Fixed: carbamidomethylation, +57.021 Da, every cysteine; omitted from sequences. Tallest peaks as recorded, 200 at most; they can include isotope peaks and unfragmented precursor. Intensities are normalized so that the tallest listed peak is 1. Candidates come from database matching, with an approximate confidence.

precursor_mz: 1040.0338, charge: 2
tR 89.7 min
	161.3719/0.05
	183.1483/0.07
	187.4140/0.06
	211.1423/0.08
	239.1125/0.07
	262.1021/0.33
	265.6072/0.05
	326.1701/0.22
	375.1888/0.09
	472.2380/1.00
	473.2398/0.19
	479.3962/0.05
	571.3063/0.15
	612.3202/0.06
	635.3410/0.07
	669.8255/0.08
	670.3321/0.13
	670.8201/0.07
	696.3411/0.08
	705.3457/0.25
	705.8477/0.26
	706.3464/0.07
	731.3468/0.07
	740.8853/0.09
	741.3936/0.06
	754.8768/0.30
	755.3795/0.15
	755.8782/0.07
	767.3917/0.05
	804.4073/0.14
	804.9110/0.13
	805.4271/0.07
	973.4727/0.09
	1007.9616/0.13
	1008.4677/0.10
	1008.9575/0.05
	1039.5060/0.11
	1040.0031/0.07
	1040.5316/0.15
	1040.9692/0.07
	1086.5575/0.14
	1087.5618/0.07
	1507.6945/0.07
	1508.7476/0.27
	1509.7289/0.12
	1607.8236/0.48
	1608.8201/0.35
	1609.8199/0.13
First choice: HTQHLNELLHDAVVPLDQ (0.99)
Chemical formula: C91H143N27O29
Calculated mass: 2078.0545 Da
Mass error: -0.7 ppm
Explained intensity: 77%
Protein match: Glycerol-3-phosphate dehydrogenase (BATR1942_02250, A0ABM5LUL1)
Species: Bacillus atrophaeus
Precursor neutral mass: 2078.053 Da
Peak assignments:
- y2, 262.1021
- y3, 375.1888
- y4, 472.2380
- y5, 571.3063
- b2, 239.1125
- b6, 731.3468
- b8, 973.4727
- b9, 1086.5575
- b10 2+, 612.3202
- b11 2+, 669.8255
- b12 2+, 705.3457
- b13, 1508.7476
- b13 2+, 754.8768
- b14, 1607.8236
- b14 2+, 804.4073
- b12-H2O 2+, 696.3411
- PL-CO internal, 183.1483
- PL internal, 211.1423
- PLD internal, 326.1701
- y4 isotope, 473.2398
- b12 2+ isotope, 705.8477
- b12 2+ 2nd isotope, 706.3464
- b13 2+ isotope, 755.3795
- b13 2+ 2nd isotope, 755.8782
- b14 2+ isotope, 804.9110
- b9 isotope, 1087.5618
- b14 isotope, 1608.8201
- b14 2nd isotope, 1609.8199

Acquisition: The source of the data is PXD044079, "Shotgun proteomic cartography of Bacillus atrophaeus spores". The material is from Bacillus atrophaeus ATCC 9372. Digest: trypsin. Instrument | Q Exactive HF.